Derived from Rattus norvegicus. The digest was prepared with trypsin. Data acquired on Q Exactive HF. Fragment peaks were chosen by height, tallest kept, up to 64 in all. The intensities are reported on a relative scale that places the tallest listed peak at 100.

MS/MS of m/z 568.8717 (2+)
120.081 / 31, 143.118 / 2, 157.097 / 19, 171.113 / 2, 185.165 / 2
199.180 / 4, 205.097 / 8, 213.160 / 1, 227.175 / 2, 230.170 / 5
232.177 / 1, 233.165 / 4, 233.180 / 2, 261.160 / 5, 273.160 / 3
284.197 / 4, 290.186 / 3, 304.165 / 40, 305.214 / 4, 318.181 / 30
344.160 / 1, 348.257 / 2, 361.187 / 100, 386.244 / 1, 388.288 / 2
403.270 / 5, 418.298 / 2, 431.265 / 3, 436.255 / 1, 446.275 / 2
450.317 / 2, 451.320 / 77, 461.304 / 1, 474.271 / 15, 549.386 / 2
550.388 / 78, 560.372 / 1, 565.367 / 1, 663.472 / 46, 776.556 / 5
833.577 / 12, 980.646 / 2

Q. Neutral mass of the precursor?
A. With 1.00728 as the proton mass, (m/z − 1.00728) × 2 = 1135.729 Da.

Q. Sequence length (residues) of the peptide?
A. It contains 7 residues.

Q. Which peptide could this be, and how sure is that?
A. FLVNLVK[+304.2071] (very likely)

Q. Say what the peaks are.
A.
y2	550.388
y1	451.320
y3	663.472
F immonium	120.081
b4	474.271
b2	261.160
a2	233.165
intact tag	305.214
internal LV-CO	185.165
a4	446.275
internal LV	213.160

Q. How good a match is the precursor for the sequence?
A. The theoretical m/z is 568.8718, which gives an error of -0.1 ppm.